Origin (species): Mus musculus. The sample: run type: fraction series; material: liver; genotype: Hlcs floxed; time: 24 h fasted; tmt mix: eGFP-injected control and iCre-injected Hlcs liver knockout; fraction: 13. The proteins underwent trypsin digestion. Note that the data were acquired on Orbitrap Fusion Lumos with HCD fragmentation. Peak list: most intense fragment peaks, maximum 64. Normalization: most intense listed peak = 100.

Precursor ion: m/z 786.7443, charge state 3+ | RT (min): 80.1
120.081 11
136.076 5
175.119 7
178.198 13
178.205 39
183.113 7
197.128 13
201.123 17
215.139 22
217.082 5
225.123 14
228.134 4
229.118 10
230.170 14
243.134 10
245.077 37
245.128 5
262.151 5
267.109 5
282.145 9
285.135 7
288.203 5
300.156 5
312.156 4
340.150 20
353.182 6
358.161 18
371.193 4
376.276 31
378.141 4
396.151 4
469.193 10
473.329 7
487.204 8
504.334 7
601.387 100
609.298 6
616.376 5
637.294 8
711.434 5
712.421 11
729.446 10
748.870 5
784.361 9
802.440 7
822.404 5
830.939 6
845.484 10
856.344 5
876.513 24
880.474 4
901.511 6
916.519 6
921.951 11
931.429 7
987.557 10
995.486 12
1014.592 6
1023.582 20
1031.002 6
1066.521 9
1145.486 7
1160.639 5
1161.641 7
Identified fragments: 120.081 (imm. F); 201.123 (internal-LD-CO); 215.139 (a2); 217.082 (internal-DE-CO); 225.123 (b2-H2O); 228.134 (internal-VGA); 229.118 (internal-LD); 230.170 (cleaved tag); 243.134 (b2); 245.077 (internal-DE); 267.109 (internal-EH); 285.135 (internal-HF); 340.150 (b3-H2O); 358.161 (b3); 371.193 (internal-GAIE); 376.276 (y1); 378.141 (internal-EEH-H2O); 396.151 (internal-EEH); 469.193 (b4-H2O); 487.204 (b4); 504.334 (y2); 601.387 (y3); 711.434 (y4-H2O); 712.421 (y4-NH3); 729.446 (y4); 876.513 (y5); 1023.582 (y6); 1160.639 (y7)
First choice: ELDELVGAIEEHFFQPQK[TMT6plex]
Posterior probability: 99%
Other contenders: -
Modifications: a TMT 6/10/11-plex tag on K18
Molecular formula: C105[13C]4H165N24[15N]O33
Monoisotopic mass: 2357.2106 Da
Precursor error: +0.2 ppm
Matched intensity: 60%
Bond coverage: 10 of 17
Source protein: Phosphopentomutase (Pgm2, Q7TSV4)
Position in protein: 595-612
Order not shown by the fragments: E1-L2, L5-E11